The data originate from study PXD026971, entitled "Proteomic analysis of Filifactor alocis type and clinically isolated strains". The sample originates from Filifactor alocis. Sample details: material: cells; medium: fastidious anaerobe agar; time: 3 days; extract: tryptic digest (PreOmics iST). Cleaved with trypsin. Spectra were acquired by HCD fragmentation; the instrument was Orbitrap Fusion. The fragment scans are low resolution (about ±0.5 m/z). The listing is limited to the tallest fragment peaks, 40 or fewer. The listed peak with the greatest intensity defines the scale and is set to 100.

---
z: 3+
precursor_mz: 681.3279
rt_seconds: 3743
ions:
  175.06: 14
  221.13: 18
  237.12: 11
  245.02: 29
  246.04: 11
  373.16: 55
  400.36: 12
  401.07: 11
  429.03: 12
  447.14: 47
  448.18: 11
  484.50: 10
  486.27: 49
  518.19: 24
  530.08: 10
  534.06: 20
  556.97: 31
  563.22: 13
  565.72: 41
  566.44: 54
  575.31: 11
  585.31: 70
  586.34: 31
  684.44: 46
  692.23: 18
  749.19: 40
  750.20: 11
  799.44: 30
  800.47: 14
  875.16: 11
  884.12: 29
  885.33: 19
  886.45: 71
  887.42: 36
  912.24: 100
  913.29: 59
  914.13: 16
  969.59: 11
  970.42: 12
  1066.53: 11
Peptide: VHYYEGYPM(ox)SDVVLPTR
Conf.: very high
Formula: C93H136N22O28S; Monoisotopic mass: 2040.9615 Da; Share of listed intensity explained: 66%; Backbone bonds with an ion: 13 of 16; Protein: Purine nucleoside phosphorylase (HMPREF0389_01007, D6GQN2); Protein positions: 83-99; Taxon: Filifactor alocis; Measured neutral mass: 2040.962 Da; Order not fixed by the main ion series: V1-H2, P8-M9
Ions assigned:
- 175.06: y1
- 237.12: b2
- 373.16: y3
- 400.36: y7^2+
- 486.27: y4
- 563.22: b4
- 565.72: y10^2+
- 585.31: y5
- 586.34: y5 13C
- 684.44: y6
- 692.23: b5
- 749.19: b6
- 750.20: b6 13C
- 799.44: y7
- 800.47: y7 13C
- 884.12: b15^2+
- 886.45: y8
- 887.42: y8 13C
- 912.24: b7
- 913.29: b7 13C